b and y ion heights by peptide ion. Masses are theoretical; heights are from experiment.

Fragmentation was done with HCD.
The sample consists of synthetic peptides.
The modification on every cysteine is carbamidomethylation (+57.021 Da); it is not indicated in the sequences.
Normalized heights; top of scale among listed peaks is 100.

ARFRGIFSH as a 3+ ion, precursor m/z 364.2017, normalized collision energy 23
156.0768 / 48 (y1)
228.1455 / 1 (b2)
243.1088 / 4 (y2)
266.1612 / 6 (b4++)
294.6719 / 2 (b5++)
351.2139 / 2 (b6++)
390.1772 / 8 (y3)
424.7481 / 13 (b7++)
432.2298 / 10 (y7++)
468.2641 / 100 (b8++)
560.2827 / 3 (y5)

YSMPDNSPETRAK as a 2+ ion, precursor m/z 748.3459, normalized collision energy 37
147.1128 / 1 (y1)
218.1499 / 2 (y2)
251.1026 / 32 (b2)
351.2007 / 4 (y6++)
374.2510 / 2 (y3)
394.7167 / 2 (y7++)
451.7382 / 5 (y8++)
475.2987 / 24 (y4)
509.2516 / 5 (y9++)
557.7780 / 63 (y10++)
604.3413 / 5 (y5)
623.2982 / 8 (y11++)
701.3940 / 68 (y6)
788.4261 / 29 (y7)
902.4690 / 54 (y8)
1017.4960 / 31 (y9)
1114.5487 / 100 (y10)
1245.5892 / 6 (y11)
1332.6212 / 2 (y12)

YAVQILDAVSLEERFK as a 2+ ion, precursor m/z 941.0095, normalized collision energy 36
147.1128 / 7 (y1)
235.1077 / 100 (b2)
294.1812 / 7 (y2)
334.1761 / 36 (b3)
450.2823 / 17 (y3)
462.2347 / 31 (b4)
575.3188 / 11 (b5)
579.3250 / 30 (y4)
708.3675 / 17 (y5)
821.4516 / 12 (y6)
908.4836 / 65 (y7)
1007.5520 / 37 (y8)
1060.5674 / 2 (b10)
1078.5891 / 85 (y9)
1193.6161 / 72 (y10)
1306.7002 / 83 (y11)
1419.7842 / 37 (y12)
1547.8428 / 8 (y13)

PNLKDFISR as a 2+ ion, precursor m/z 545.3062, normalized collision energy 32
175.1190 / 26 (y1)
212.1030 / 100 (b2)
262.1510 / 8 (y2)
325.1870 / 26 (b3)
375.2350 / 8 (y3)
383.2163 / 8 (y6++)
439.7584 / 10 (y7++)
453.2820 / 5 (b4)
496.7798 / 42 (y8++)
522.3035 / 59 (y4)
568.3090 / 3 (b5)
637.3304 / 95 (y5)
765.4254 / 88 (y6)
878.5094 / 72 (y7)
992.5524 / 39 (y8)

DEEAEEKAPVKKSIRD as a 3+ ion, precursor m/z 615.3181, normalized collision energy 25
245.0768 / 56 (b2)
309.6821 / 8 (y5++)
373.7296 / 15 (y6++)
374.1194 / 38 (b3)
445.1565 / 16 (b4)
471.7902 / 21 (y8++)
490.2620 / 21 (y4)
500.2169 / 3 (b9++)
507.3087 / 21 (y9++)
571.3562 / 23 (y10++)
574.1991 / 6 (b5)
613.7986 / 3 (b11++)
618.3569 / 26 (y5)
635.8775 / 51 (y11++)
677.8461 / 18 (b12++)
700.3988 / 64 (y12++)
703.2417 / 8 (b6)
735.9174 / 100 (y13++)
746.4519 / 9 (y6)
800.4387 / 85 (y14++)
902.3738 / 8 (b8)
942.5731 / 5 (y8)
1098.4950 / 9 (b10)

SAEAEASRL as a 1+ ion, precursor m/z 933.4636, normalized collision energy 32
159.0764 / 9 (b2)
288.1190 / 31 (b3)
359.1561 / 31 (b4)
375.2350 / 12 (y3)
446.2722 / 64 (y4)
488.1987 / 35 (b5)
559.2358 / 29 (b6)
646.2679 / 10 (b7)
646.3519 / 100 (y6)
802.3690 / 41 (b8)

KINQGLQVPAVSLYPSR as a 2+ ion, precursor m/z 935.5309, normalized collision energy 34
175.1190 / 7 (y1)
242.1863 / 3 (b2)
356.2292 / 5 (b3)
359.2037 / 18 (y3)
484.2878 / 3 (b4)
522.2671 / 8 (y4)
635.3511 / 3 (y5)
654.3933 / 5 (b6)
722.3832 / 12 (y6)
782.4519 / 6 (b7)
821.4516 / 4 (y7)
881.5203 / 8 (b8)
892.4887 / 4 (y8)
989.5414 / 100 (y9)
1049.6102 / 1 (b10)
1088.6099 / 20 (y10)
1216.6685 / 19 (y11)
1329.7526 / 5 (y12)
1386.7739 / 14 (y13)
1514.8325 / 2 (y14)

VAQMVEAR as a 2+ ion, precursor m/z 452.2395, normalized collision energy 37
171.1128 / 28 (b2)
175.1190 / 39 (y1)
237.6372 / 3 (y4++)
246.1561 / 100 (y2)
299.1714 / 15 (b3)
375.1987 / 45 (y3)
430.2119 / 3 (b4)
474.2671 / 70 (y4)
605.3076 / 95 (y5)
733.3661 / 44 (y6)
804.4033 / 40 (y7)

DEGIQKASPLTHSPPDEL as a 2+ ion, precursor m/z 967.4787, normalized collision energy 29
245.0768 / 6 (b2)
302.0983 / 23 (b3)
415.1823 / 9 (b4)
473.2242 / 8 (y4)
543.2409 / 4 (b5)
570.2770 / 100 (y5)
639.3279 / 3 (b12++)
657.3090 / 13 (y6)
731.3702 / 4 (b14++)
742.3730 / 15 (b7)
760.3912 / 3 (y14++)
794.3679 / 8 (y7)
829.4050 / 15 (b8)
837.4101 / 16 (b16++)
845.4440 / 8 (y16++)
895.4156 / 5 (y8)
901.9314 / 10 (b17++)
909.9653 / 9 (y17++)
1105.5524 / 14 (y10)
1140.5895 / 4 (b11)
1192.5845 / 10 (y11)
1263.6216 / 9 (y12)
1277.6484 / 8 (b12)
1364.6804 / 14 (b13)
1391.7166 / 4 (y13)

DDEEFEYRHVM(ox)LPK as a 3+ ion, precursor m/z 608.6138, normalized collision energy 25
147.1128 / 2 (y1)
231.0612 / 54 (b2)
244.1656 / 14 (y2)
357.2496 / 2 (y3)
360.1038 / 25 (b3)
370.7098 / 2 (y6++)
448.7604 / 4 (y7++)
489.1464 / 12 (b4)
504.2850 / 4 (y4)
530.2921 / 20 (y8++)
542.7145 / 1 (b8++)
594.8134 / 31 (y9++)
611.2440 / 4 (b9++)
636.2148 / 2 (b5)
660.7782 / 3 (b10++)
668.3475 / 90 (y10++)
732.8688 / 85 (y11++)
734.2959 / 6 (b11++)
740.4124 / 4 (y6)
765.2574 / 1 (b6)
790.8380 / 9 (b12++)
797.3901 / 100 (y12++)
839.3643 / 3 (b13++)
854.9036 / 11 (y13++)

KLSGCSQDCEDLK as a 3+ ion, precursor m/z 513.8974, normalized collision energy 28
147.1128 / 16 (y1)
242.1863 / 14 (b2)
260.1969 / 31 (y2)
273.6389 / 5 (b5++)
317.1549 / 3 (b6++)
329.2183 / 9 (b3)
332.6522 / 6 (y5++)
375.2238 / 11 (y3)
381.1842 / 3 (b7++)
386.2398 / 11 (b4)
390.1656 / 6 (y6++)
438.6976 / 5 (b8++)
454.1949 / 4 (y7++)
497.7109 / 5 (y8++)
504.2664 / 20 (y4)
546.2704 / 40 (b5)
577.7263 / 4 (y9++)
633.3025 / 19 (b6)
640.7477 / 3 (b11++)
649.7530 / 2 (y11++)
664.2971 / 43 (y5)
761.3610 / 10 (b7)
779.3240 / 100 (y6)
876.3880 / 7 (b8)
907.3826 / 9 (y7)
994.4146 / 6 (y8)
1280.4882 / 2 (b11)

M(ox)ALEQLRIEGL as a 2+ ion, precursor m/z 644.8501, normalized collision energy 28
132.1019 / 12 (y1)
189.1234 / 26 (y2)
219.0798 / 81 (b2)
318.1660 / 9 (y3)
332.1638 / 78 (b3)
429.7287 / 19 (b7++)
431.2500 / 4 (y4)
461.2065 / 17 (b4)
486.2708 / 22 (b8++)
535.8138 / 4 (y9++)
550.7921 / 36 (b9++)
579.3028 / 13 (b10++)
587.3511 / 41 (y5)
589.2650 / 10 (b5)
700.4352 / 34 (y6)
702.3491 / 6 (b6)
828.4938 / 52 (y7)
858.4502 / 15 (b7)
957.5364 / 100 (y8)
971.5342 / 17 (b8)
1070.6205 / 68 (y9)
1100.5769 / 9 (b9)
1141.6576 / 15 (y10)
1157.5983 / 5 (b10)